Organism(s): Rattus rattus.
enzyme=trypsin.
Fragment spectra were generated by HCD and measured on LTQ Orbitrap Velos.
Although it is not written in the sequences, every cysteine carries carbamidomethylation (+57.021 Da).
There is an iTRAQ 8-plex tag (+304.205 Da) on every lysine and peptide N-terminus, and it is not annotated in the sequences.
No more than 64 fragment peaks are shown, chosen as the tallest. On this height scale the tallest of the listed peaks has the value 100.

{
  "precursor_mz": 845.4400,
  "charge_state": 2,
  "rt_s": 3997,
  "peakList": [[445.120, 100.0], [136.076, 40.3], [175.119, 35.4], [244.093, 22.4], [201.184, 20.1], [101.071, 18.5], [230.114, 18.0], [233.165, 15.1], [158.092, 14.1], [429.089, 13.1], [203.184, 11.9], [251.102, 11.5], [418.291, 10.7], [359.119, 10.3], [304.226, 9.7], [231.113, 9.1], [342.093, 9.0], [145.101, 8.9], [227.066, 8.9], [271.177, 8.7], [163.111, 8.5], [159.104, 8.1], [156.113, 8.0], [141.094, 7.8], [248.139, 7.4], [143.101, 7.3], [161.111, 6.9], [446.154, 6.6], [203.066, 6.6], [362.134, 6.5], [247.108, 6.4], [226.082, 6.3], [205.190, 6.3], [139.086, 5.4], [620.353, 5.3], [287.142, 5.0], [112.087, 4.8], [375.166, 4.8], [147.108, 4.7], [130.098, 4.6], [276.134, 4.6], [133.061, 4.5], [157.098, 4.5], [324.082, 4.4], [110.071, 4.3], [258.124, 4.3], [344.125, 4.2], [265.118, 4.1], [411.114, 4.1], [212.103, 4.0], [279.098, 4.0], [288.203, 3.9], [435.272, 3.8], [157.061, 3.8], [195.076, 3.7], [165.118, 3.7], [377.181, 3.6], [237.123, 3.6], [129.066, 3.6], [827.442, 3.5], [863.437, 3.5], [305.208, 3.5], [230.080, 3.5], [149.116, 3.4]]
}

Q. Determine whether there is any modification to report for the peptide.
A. No.

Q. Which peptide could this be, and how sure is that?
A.
1. LSDQDYTQFIR (confidence 99%)

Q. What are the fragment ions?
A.
immonium Q: 101.071
immonium R-NH3: 112.087
immonium Y: 136.076
y1-NH3+: 158.092
y1+: 175.119
y2-NH3+: 271.177
y2+: 288.203
tag ion: 305.208
internal-DQD: 359.119
internal-TQF: 377.181
b1+: 418.291
y3+: 435.272
internal-SDQD: 446.154
b3+: 620.353
y6+: 827.442
b5+: 863.437

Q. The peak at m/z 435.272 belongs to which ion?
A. The ion y3+ gives the peak at m/z 435.272; it corresponds to the last 3 residues (FIR), charge 1+.

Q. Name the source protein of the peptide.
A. Small ribosomal subunit protein uS9m (Mrps9, A6INQ7, Rattus norvegicus), residues 207 to 217.

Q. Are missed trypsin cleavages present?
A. It has none.

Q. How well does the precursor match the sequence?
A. The mass error is -1.3 ppm, as the calculated m/z is 845.4411.